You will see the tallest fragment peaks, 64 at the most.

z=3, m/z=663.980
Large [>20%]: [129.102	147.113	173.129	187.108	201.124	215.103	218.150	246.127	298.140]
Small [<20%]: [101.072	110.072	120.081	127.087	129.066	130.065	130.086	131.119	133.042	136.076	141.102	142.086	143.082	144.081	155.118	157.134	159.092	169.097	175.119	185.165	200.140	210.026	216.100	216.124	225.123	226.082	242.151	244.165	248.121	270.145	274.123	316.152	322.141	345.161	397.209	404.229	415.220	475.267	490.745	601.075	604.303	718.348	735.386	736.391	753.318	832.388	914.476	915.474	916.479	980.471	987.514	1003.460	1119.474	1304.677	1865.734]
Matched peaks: 101.072 immonium Q, 129.102 y(1)-H2O, 130.086 y(1)-NH3, 147.113 y(1), 159.092 immonium W, 187.108 a(2), 200.140 y(2)-H2O, 201.124 y(2)-NH3, 215.103 b(2), 216.100 internal NT, 218.150 y(2), 242.151 internal LQ, 298.140 b(3)-H2O, 316.152 b(3), 397.209 b(4)-H2O, 404.229 y(3), 415.220 b(4), 475.267 y(4), 604.303 y(5), 718.348 y(6), 832.388 y(7), 1003.460 y(9)
Proposed peptide: DVTVLQNTDGNNNEAWAK selected as M+1 - 60%; alternatively DVTVLQN(deam)TDGNNNEAWAK - 15%; alternatively DVTVLQNTDGN(deam)NNEAWAK - 10%; alternatively DVTVLQ(deam)NTDGNNNEAWAK - 10%
Source protein: Lactotransferrin (LTF, P02788)
Residues: 566-583
Organism: Homo sapiens
Measured neutral mass: 1988.918 Da (M+1 peak)

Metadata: In terms of species, the sample is from Homo sapiens. The sample: material: ejaculated spermatozoa. Cleaved with trypsin. Acquired with HCD fragmentation.